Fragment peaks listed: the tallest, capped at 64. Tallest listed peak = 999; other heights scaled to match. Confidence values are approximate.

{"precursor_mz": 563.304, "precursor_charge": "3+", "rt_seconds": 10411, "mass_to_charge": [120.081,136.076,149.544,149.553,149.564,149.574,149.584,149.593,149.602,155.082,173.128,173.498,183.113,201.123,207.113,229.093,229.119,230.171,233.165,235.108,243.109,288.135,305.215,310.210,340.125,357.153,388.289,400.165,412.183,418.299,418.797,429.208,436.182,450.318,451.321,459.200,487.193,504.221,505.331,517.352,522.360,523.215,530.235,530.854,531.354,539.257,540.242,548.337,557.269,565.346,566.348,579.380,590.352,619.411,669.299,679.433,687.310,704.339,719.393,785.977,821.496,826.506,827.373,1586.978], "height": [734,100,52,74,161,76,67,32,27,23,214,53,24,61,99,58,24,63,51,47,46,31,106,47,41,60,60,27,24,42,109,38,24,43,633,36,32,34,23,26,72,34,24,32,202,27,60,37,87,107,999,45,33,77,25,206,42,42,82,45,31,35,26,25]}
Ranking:
#1 SLNNQFASFIDK(tmtpro) (99%)
Mods: a TMTpro tag on K12 | Chemical formula: C70[13C]7H119N17[15N]2O23 | Cleavages seen: 8 of 11 | Neutral mass: 1686.890 Da | Stretches of unproven order: S1-L2, A7-S8
Explained peaks: Imm-F 120.081, a2 173.128, b2-H2O 183.113, b2 201.123, int. SF-CO 207.113, int. NN 229.093, int. ID 229.119, int. SF 235.108, int. NQ 243.109, intact tag 305.215, int. NNQ 357.153, b4-NH3 412.183, b4 429.208, y1 451.321, int. NNQF 504.221, b5-H2O 539.257, b5-NH3 540.242, y2-H2O 548.337, b5 557.269, y2 566.348, y3 679.433, b6-NH3 687.310, b6 704.339, y4 826.506

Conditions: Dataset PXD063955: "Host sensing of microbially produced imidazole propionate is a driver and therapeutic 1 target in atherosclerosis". The biological source of the sample is Mus musculus. Enzyme: trypsin. Mass spectrometer Orbitrap Fusion, fragmentation HCD.